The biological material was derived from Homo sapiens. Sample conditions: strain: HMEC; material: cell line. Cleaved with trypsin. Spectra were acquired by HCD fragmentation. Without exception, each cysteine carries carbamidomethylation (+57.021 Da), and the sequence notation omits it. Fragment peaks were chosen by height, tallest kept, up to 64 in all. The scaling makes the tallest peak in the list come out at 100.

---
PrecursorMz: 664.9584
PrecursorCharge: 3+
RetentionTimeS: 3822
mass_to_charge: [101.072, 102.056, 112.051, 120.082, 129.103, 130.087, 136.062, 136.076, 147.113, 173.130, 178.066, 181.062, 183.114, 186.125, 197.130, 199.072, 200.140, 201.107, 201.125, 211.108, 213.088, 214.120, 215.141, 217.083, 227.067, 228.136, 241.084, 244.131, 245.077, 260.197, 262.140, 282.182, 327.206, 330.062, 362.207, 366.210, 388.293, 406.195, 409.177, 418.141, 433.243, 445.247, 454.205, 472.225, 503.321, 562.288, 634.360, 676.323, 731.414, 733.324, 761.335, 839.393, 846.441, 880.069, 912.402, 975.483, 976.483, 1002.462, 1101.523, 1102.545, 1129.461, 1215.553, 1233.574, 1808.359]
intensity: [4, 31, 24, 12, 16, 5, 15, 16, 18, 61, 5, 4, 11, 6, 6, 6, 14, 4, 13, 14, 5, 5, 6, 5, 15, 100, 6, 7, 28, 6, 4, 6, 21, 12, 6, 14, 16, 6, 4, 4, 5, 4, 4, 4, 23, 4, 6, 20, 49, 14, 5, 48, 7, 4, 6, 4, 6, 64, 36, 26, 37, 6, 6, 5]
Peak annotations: 147.11 (y1), 260.20 (y2), 388.29 (y3), 503.32 (y4), 634.36 (y5), 731.41 (y6), 366.21 (y6^2+), 846.44 (y7), 975.48 (y8), 1233.57 (y10), 761.34 (y12^2+), 245.08 (b2), 129.10 (y1-18), 130.09 (y1-17), 1215.55 (y10-18), 227.07 (b2-18), 102.06 (a1), 217.08 (a2), 418.14 (internal-CQE), 472.23 (internal-PMN[Deamidated]K), 101.07 (imm. Q)
Rank 1: EDLNCQEEEDPMN[Deamidated]KLK
How sure: almost certain, 99%
Competing matches: none close
PTMs: deamidation on N13 | From protein: Eukaryotic translation initiation factor 3 subunit G (EIF3G, O75821) | Residues: 135-150 | Taxon: Homo sapiens | Observed mass: 1991.853 Da | Order taken from the database: E1-D2, L3-N4, C5-Q6